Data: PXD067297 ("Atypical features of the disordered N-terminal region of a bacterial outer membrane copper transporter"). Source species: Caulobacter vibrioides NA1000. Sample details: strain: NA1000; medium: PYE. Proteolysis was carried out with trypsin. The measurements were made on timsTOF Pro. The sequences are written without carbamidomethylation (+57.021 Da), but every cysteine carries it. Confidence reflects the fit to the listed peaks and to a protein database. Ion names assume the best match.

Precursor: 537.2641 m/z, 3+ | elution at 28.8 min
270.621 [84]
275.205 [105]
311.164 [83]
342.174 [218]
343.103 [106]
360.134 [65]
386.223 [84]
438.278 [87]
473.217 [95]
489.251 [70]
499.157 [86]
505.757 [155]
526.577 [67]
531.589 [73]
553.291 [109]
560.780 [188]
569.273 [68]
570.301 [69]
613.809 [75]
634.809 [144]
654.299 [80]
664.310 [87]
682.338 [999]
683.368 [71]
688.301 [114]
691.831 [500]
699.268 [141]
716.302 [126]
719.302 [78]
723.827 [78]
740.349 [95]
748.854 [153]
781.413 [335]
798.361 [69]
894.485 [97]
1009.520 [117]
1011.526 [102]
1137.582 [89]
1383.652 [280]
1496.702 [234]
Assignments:
m/z 275.205: y2
m/z 342.174: b3
m/z 360.134: internal-NNM
m/z 438.278: y3
m/z 473.217: b4
m/z 531.589: parent-NH3³⁺
m/z 553.291: y4
m/z 560.780: y9-NH3²⁺
m/z 634.809: y10²⁺
m/z 682.338: y5
m/z 688.301: a6
m/z 691.831: y11²⁺
m/z 699.268: b6-NH3
m/z 716.302: b6
m/z 723.827: b12-NH3²⁺
m/z 740.349: y12-NH3²⁺
m/z 748.854: y12²⁺
m/z 781.413: y6
m/z 894.485: y7
m/z 1009.520: y8
m/z 1137.582: y9
m/z 1496.702: y12
Peptide candidates:
- LNNMQDLVEDYKK: high
Error: -7.0 ppm; Matched intensity: 71%; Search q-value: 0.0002; Source protein: Keratin, type II cytoskeletal 2 epidermal (KRT2, P35908); Protein positions: 254-266; Protein's organism: Homo sapiens; Neutral mass: 1608.770 Da; Specificity: one end was not made by the enzyme